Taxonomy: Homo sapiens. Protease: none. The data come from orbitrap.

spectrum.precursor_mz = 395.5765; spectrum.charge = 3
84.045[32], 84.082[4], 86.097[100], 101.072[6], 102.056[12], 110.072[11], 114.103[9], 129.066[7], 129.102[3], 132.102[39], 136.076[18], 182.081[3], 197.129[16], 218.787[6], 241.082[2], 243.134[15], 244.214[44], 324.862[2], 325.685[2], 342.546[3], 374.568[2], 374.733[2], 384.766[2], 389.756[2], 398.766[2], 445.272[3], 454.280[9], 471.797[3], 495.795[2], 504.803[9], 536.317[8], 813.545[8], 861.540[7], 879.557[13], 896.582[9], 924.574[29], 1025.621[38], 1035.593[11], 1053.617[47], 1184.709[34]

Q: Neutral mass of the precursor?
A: 1183.708 Da, from (m/z − 1.00728) × 3.

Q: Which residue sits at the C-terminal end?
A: L/I = leucine or isoleucine.

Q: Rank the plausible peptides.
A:
1. ELRRKIQEL - 0.90

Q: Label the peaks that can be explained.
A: immonium E-H2O 84.045; immonium K-NH3 84.082; immonium L/I 86.097; immonium Q 101.072; a1 102.056; y1 132.102; b2 243.134; b6-H2O 2+ 389.756; b6 2+ 398.766; b7-NH3 2+ 454.280; y7 2+ 471.797; a7 896.582; b7 924.574; a8 1025.621; b8 1053.617; prec 1184.709

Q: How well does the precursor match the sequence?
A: Against the calculated m/z of 395.5752, the error is +3.3 ppm.

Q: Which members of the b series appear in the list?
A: b2, b6, b7 and b8.